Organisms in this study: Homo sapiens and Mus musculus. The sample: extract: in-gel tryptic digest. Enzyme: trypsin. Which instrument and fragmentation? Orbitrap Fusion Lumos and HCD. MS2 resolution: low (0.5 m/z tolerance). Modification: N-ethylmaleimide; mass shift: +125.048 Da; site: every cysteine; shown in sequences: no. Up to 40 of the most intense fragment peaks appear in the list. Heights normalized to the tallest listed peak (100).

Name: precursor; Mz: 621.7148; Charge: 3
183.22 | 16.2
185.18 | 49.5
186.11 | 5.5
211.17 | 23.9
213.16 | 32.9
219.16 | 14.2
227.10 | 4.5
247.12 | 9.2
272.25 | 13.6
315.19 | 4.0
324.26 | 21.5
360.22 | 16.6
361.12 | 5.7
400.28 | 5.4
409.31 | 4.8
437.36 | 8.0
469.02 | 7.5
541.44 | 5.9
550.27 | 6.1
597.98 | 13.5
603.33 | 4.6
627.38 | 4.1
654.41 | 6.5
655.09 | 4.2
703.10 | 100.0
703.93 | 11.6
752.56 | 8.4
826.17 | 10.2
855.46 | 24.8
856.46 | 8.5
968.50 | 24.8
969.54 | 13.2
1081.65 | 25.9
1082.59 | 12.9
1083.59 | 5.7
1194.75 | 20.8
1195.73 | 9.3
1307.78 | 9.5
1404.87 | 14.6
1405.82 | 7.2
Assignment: LVFVPLLLLCNIKPR
Conf.: near certain, 99%
Alternatives: -
Modified residues: only the fixed ones
Elemental formula: C90H151N21O19S
Theoretical neutral mass: 1862.1216 Da
Mass error: +0.5 ppm
Explained intensity: 76%
Cleavages seen: 11 of 14
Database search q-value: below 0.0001
Protein's organism: Homo sapiens
Stretches of unproven order: L1-V2, N11-I12, P14-R15
Fragment assignments: y2 (272.25), y3 (400.28), y5 (627.38), y6 (855.46), y7 (968.50), y8 (1081.65), y8²⁺ (541.44), y9 (1194.75), y9²⁺ (597.98), y10 (1307.78), y10²⁺ (654.41), y11 (1404.87), y11²⁺ (703.10), y11³⁺ (469.02), y12²⁺ (752.56), y13²⁺ (826.17), b2 (213.16), b3 (360.22), a2 (185.18), b3 isotope (361.12), y6 isotope (856.46), y7 isotope (969.54), y8 isotope (1082.59), y9 isotope (1195.73), y11 isotope (1405.82)